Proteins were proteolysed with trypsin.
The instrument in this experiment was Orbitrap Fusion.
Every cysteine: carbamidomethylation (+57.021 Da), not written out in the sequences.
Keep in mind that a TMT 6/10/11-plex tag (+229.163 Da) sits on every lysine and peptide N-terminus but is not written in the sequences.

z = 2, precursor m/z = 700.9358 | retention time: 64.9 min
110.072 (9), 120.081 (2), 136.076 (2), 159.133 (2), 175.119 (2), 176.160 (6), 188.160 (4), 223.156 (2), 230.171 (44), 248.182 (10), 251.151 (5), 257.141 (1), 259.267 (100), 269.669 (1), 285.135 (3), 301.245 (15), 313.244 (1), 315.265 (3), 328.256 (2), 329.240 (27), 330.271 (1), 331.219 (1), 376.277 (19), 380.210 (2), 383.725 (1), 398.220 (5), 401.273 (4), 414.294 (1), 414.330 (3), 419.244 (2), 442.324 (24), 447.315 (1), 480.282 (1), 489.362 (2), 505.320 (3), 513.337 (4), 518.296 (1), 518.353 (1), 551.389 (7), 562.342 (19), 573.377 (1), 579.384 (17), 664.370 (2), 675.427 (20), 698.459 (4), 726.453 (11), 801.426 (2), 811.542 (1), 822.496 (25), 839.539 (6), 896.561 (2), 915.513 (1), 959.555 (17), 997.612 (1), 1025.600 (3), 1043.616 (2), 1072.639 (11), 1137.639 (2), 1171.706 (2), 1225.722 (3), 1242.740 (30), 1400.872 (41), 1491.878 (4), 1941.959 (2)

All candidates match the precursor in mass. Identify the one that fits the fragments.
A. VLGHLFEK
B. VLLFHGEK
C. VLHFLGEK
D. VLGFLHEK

Option C.

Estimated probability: 0.99
Fragment assignments: {"376.277": "y1 +K", "505.320": "y2 +E", "562.342": "y3 +G", "675.427": "y4 +L", "822.496": "y5 +F", "959.555": "y6 +H", "480.282": "y6(2+)", "1072.639": "y7 +L", "329.240": "b1 +V", "442.324": "b2 +L", "579.384": "b3 +H", "726.453": "b4 +F", "839.539": "b5 +L", "896.561": "b6 +G", "1025.600": "b7 +E", "301.245": "a1", "414.330": "a2", "551.389": "a3", "698.459": "a4", "811.542": "a5", "997.612": "a7", "1400.872": "parent", "223.156": "int(LH-28)", "251.151": "int(LH)", "257.141": "int(HF-28)", "285.135": "int(HF)", "398.220": "int(LHF)", "110.072": "Imm-H", "120.081": "Imm-F", "230.171": "intact tag"}